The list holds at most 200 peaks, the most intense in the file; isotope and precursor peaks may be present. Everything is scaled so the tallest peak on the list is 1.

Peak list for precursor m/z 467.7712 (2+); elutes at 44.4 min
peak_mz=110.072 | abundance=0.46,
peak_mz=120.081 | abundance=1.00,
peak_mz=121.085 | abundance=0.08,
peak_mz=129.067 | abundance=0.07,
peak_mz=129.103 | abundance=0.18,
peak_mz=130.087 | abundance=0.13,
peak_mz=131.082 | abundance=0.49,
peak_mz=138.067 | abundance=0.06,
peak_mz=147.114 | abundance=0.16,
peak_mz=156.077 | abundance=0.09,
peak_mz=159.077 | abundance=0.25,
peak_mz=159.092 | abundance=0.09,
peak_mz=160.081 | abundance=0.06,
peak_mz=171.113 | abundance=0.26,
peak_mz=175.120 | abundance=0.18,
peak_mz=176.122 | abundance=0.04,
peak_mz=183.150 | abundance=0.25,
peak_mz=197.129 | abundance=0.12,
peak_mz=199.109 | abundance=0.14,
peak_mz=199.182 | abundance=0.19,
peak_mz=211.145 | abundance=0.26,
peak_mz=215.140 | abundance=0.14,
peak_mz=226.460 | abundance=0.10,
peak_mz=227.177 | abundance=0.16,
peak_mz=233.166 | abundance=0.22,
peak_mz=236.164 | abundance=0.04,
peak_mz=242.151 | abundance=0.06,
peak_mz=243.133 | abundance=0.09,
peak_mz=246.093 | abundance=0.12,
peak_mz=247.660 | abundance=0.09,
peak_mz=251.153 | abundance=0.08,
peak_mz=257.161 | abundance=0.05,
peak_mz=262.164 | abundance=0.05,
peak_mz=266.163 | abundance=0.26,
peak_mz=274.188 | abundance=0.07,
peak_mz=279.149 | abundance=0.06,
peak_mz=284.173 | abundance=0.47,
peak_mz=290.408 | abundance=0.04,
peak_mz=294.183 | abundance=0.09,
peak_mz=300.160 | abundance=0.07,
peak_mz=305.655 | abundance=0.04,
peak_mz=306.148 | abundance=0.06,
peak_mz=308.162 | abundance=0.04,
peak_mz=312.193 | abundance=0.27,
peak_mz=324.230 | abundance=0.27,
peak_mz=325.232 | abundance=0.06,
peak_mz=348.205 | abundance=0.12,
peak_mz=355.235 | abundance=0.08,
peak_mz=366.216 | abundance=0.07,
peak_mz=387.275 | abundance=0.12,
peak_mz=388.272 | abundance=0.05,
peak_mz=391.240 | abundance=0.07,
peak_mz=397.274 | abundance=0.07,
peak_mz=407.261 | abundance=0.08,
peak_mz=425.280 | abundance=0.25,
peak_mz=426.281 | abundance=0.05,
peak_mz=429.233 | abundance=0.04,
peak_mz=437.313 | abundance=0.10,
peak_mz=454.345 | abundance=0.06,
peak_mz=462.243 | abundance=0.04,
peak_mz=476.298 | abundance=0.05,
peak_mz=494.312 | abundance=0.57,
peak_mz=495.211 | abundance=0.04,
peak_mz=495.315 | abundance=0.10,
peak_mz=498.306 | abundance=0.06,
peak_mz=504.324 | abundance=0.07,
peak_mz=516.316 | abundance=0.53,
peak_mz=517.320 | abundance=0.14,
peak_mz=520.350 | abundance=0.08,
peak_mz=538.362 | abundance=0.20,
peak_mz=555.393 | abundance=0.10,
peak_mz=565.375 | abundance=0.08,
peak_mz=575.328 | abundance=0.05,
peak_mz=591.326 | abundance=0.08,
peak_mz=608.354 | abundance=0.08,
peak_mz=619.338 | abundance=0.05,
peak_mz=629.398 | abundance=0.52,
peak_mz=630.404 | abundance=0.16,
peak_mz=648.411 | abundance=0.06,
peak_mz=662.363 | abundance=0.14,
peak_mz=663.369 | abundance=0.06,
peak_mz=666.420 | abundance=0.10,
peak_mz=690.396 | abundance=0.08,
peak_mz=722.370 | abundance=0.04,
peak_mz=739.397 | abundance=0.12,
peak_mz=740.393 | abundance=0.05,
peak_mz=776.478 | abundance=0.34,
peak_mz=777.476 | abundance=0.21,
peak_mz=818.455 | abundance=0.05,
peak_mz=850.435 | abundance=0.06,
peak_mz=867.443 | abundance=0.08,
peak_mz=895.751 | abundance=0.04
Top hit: SAFLEIVR
P(correct): 0.99
Calculated monoisotopic mass: 933.5284 Da
Matched intensity: 33%
Backbone bonds with an ion: 6 of 7
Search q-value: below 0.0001
Labelled peaks: 120.081: imm. F | 516.316: y4 | 629.398: y5 | 131.082: a2 | 776.478: y6 | 159.077: b2 | 777.476: y6 iso1 | 175.120: y1 | 630.404: y5 iso1 | 517.320: y4 iso1 | 387.275: y3 | 121.085: imm. F iso1 | 274.188: y2 | 498.306: y4-H2O | 160.081: b2 iso1 | 306.148: b3 | 257.161: y2-NH3 | 176.122: y1 iso1

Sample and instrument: Digested with trypsin. The technique used to fragment the peptides was HCD.